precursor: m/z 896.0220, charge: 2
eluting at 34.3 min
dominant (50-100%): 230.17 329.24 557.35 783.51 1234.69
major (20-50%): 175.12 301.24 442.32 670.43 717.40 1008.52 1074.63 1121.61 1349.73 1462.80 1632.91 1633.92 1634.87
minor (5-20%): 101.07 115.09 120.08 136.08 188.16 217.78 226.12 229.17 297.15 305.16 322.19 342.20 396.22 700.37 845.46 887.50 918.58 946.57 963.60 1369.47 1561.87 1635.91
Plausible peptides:
1. (tmt)-VLDIIYQPQAVFR - 99%
Molecular formula: C82[13C]4H136N19[15N]O21 | From protein: Notchless protein homolog 1 (NLE1, A0A8V1AF68) | Protein's organism: Gallus gallus | Residues whose order the peaks leave open: P8-V11
Peak labels: y1 at 175.12, y2 at 322.19, y6 at 717.40, y7 at 845.46, y8 at 1008.52, y9 at 1121.61, y10 at 1234.69, y11 at 1349.73, y12 at 1462.80, b1 at 329.24, b2 at 442.32, b3 at 557.35, b4 at 670.43, b5 at 783.51, b6 at 946.57, b7 at 1074.63, y2-NH3 at 305.16, y6-NH3 at 700.37, a1 at 301.24, a6 at 918.58, parent-NH3++ at 887.50, int QP at 226.12, int PQA at 297.15, int LDI at 342.20, int PQAV at 396.22, imm(Q) at 101.07, imm(F) at 120.08, imm(Y) at 136.08, cleaved tag at 230.17

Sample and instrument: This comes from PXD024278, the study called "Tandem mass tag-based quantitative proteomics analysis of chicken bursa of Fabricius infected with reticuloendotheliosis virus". The sample was sourced from Gallus gallus. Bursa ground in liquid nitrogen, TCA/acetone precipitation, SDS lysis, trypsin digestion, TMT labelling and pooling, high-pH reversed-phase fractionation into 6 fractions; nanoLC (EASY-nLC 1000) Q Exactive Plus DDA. The sample: strain: specific-pathogen-free chicken; material: bursa of Fabricius; fraction: 5. The digest was prepared with trypsin. Fragmentation by HCD; spectra measured on Q Exactive Plus.